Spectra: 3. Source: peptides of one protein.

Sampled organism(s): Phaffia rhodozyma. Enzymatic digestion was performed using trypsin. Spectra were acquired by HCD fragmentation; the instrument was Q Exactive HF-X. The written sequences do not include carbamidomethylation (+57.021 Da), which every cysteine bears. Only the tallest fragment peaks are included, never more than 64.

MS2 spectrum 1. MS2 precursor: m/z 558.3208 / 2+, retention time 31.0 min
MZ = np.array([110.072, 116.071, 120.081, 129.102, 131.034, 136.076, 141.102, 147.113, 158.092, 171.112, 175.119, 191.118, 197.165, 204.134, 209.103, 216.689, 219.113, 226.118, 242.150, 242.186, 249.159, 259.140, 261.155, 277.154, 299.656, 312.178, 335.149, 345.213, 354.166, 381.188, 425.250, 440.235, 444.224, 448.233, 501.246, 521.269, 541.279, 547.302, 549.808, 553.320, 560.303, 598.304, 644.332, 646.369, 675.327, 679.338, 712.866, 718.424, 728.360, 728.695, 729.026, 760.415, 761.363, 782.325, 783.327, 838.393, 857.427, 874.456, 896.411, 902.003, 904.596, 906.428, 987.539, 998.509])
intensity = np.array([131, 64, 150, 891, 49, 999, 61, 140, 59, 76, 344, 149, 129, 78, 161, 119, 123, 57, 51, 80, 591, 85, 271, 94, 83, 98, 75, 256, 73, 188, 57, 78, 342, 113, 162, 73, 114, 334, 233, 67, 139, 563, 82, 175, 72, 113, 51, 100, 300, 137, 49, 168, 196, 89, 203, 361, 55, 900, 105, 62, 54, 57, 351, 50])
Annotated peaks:
y1-NH3+: 158.092
y1+: 175.119
b2+: 242.186
y2+: 335.149
y3+: 448.233
y4+: 547.302
precursor-NH3++: 549.808
y5+: 646.369
y6+: 760.415
y7-NH3+: 857.427
y7+: 874.456
y8+: 987.539
Leading candidate: KINNVVLCR (confidence 0.99)
Probable second peptide in the scan: YIYDSQPTK, charge 2, m/z 557.77; its peaks: y1+ 147.113, b2+ 277.154, y3+ 345.213, y5+ 560.303, y6+ 675.327, y7+ 838.393

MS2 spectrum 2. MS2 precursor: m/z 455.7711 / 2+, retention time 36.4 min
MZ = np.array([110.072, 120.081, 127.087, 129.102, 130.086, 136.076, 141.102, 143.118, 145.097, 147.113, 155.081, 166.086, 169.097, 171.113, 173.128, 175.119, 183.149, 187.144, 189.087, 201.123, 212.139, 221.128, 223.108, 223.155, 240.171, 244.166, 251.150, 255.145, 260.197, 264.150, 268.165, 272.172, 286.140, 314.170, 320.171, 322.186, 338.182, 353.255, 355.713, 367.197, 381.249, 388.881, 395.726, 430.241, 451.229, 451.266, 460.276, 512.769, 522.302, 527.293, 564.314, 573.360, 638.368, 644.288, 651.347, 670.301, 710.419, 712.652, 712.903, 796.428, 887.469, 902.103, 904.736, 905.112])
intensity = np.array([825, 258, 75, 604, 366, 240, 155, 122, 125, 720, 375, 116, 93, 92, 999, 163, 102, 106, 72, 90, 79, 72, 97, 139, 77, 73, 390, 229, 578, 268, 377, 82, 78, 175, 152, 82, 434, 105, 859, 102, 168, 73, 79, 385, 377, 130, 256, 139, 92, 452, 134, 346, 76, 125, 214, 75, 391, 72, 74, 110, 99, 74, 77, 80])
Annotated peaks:
Imm-H: 110.072
y1-H2O+: 129.102
y1-NH3+: 130.086
y1+: 147.113
a2+: 173.128
b2+: 201.123
internal IH-CO: 223.155
internal IH: 251.150
y2+: 260.197
internal LAE: 314.170
b3-H2O+: 320.171
internal HLA: 322.186
b3+: 338.182
y6++: 355.713
internal HLAE: 451.229
b4+: 451.266
y4+: 460.276
b5+: 522.302
y5+: 573.360
b6+: 651.347
y6+: 710.419
Leading candidate: SIHLAEIK (confidence 0.99)

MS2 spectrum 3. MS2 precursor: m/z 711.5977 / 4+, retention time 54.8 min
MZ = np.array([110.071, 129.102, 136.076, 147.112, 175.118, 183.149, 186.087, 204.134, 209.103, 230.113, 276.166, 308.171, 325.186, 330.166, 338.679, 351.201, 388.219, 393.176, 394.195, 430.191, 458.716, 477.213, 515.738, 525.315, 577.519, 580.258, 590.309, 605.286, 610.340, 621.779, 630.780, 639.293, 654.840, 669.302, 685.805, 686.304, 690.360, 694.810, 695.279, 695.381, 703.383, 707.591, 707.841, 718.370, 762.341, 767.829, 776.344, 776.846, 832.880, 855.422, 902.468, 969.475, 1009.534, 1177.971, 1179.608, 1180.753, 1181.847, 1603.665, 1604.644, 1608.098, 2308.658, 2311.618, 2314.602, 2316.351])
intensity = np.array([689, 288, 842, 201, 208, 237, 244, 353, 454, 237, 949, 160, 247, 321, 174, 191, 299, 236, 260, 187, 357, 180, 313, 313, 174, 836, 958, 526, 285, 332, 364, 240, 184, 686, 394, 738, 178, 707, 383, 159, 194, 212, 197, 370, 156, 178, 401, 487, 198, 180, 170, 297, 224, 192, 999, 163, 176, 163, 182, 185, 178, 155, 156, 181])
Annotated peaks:
Imm-H: 110.071
y1-H2O+: 129.102
Imm-Y: 136.076
y1+: 147.112
b2+: 209.103
internal TQ: 230.113
b3+: 308.171
internal PLN: 325.186
b6++: 330.166
internal TQY: 393.176
b7++: 394.195
b8++: 458.716
b9++: 515.738
b10++: 580.258
y11++: 590.309
y6+: 605.286
b11-H2O++: 621.779
b11++: 630.780
b12-H2O++: 685.805
b12-NH3++: 686.304
b12++: 694.810
y7+: 718.370
b13-NH3++: 767.829
b13++: 776.344
b13++ 13C: 776.846
b14++: 832.880
y8+: 855.422
y9+: 969.475
y11+: 1179.608
Leading candidate: HAVVHDQENETQYIPLNHLGSDQAK (confidence 0.99)

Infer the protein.
2-oxoglutarate dehydrogenase, mitochondrial (A0A0F7SJU1).

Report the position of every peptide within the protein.
HAVVHDQENETQYIPLNHLGSDQAK (680-704), KINNVVLCR (909-917), SIHLAEIK (993-1000).

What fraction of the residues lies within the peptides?
Out of 1013 residues, 42; that is 4%.